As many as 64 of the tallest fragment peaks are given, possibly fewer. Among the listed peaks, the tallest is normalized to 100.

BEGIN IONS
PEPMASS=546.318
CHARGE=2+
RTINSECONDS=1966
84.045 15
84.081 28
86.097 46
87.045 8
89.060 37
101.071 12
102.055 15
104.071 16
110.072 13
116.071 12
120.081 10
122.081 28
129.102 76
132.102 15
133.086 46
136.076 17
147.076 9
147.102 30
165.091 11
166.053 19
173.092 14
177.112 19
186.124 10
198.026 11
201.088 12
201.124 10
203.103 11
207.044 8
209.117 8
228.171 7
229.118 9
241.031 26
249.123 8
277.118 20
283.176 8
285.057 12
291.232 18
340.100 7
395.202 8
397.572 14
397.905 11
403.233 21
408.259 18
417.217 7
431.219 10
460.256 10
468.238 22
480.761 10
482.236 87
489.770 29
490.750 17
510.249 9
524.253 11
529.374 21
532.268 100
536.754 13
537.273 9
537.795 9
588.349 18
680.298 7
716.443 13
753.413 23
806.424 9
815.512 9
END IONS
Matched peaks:
y_1	132.102
y_3	403.233
y_4	460.256
y_5	588.349
y_6	716.443
y_7	815.512
y_7++	408.259
b_2	277.118
b_8++	480.761
a_2	249.123
prec-NH3++	537.795
imm E-H2O	84.045
imm K-NH3	84.081
imm L/I	86.097
imm E	102.055
imm F	120.081
Proposed peptide: FEVKKGDRI (fairly confident)
Backbone bonds with an ion: 6 of 8
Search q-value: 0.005
From protein: Deoxyuridine 5'-triphosphate nucleotidohydrolase, mitochondrial (DUT, P33316)
Protein positions: 209-217
Neutral mass: 1090.621 Da
Order not shown by the fragments: F1-E2, D7-R8

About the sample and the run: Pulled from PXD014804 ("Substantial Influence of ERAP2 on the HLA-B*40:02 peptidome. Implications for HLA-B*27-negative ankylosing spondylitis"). Sample from Homo sapiens. No protease digestion was performed before the peptides were measured. Acquisition details: instrument Q Exactive, fragmentation HCD.